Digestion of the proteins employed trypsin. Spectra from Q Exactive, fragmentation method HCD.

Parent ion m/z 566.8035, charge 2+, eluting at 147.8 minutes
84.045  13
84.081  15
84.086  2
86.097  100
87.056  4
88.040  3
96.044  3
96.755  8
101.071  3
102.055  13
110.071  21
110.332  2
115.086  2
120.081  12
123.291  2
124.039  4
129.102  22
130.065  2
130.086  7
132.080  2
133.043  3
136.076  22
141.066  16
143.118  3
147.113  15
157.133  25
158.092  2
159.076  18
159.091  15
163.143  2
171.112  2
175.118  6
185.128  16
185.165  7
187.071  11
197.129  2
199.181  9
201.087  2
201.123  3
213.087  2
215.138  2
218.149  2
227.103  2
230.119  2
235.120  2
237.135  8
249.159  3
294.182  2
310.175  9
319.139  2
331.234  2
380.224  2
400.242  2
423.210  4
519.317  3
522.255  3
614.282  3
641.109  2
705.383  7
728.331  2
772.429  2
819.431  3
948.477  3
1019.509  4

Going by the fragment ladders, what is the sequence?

The precursor appears at m/z 566.8035 with charge 2+; its neutral mass is 1131.592 Da.

y ladder, starting at 19.018 for water plus a proton, read from the C-terminus:
y1 147.113: +128.095 = K
y2 218.149: +71.036 = A
y3 331.234: +113.085 = L/I
y5 519.317: +188.083 = a gap (could be S + T, in either order)
y6 705.383: +186.066 = W
y7 819.431: +114.048 = N
y8 948.477: +129.046 = E
y9 1019.509: +71.032 = A
Spacing between the final y ion and MH+: 113.09 = L/I

b series | from N-terminus | start H+ (1.007):
b2 185.128: +184.121 = a gap (could be A + L/I, in either order)
b 614.282: +429.154 = a gap of unknown composition

Result: LAENW{188.083}LAK, incomplete where a mass is shown. I and L are not distinguished.

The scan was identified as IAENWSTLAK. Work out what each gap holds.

188.083 = ST (calculated 188.080)
Its calculated mass is 1131.592 Da, and the precursor gives 1131.592.

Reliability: very high
Assignments:
- imm. E-H2O, 84.045
- imm. K-NH3, 84.081
- imm. L/I, 86.097
- imm. N, 87.056
- imm. E, 102.055
- y1-H2O+, 129.102
- y1-NH3+, 130.086
- y1+, 147.113
- a2+, 157.133
- imm. W, 159.091
- b2+, 185.128
- int(TL-H2O), 197.129
- int(AE), 201.087
- y2-NH3+, 201.123
- int(TL), 215.138
- y2+, 218.149
- y3+, 331.234
- y5+, 519.317
- b5+, 614.282
- y6+, 705.383
- y7+, 819.431
- y8+, 948.477
- y9+, 1019.509